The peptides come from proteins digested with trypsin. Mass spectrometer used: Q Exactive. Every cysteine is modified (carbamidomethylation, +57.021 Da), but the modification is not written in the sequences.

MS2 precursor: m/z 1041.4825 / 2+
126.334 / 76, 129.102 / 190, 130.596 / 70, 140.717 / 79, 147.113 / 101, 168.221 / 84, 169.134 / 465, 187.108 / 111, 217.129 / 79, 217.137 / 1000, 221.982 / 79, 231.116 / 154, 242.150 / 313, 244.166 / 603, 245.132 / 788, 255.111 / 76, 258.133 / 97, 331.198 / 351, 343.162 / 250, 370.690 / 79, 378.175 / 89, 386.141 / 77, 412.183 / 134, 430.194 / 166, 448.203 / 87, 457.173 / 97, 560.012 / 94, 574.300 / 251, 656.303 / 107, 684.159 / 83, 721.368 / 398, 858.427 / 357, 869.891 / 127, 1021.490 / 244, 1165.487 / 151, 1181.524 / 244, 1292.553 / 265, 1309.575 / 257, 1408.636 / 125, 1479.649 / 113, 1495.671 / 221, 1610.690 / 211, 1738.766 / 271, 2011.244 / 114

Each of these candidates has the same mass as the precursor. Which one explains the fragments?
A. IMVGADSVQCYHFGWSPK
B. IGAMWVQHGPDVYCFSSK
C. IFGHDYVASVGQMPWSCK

The answer is A. Counting the matched b and y ions gives 14 for A, 2 for B and 1 for C.

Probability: 0.99
Annotation:
ion	m/z
y1-H2O	129.102
y1	147.113
int SV	187.108
a2	217.137
int MV	231.116
y2	244.166
b2	245.132
y3	331.198
int VGAD	343.162
int DSVQ	430.194
y5	574.300
b7-H2O	656.303
y6	721.368
y7	858.427
y15++	869.891
y8	1021.490
y9	1181.524
y10-NH3	1292.553
y10	1309.575
y11	1408.636
y12	1495.671
y15	1738.766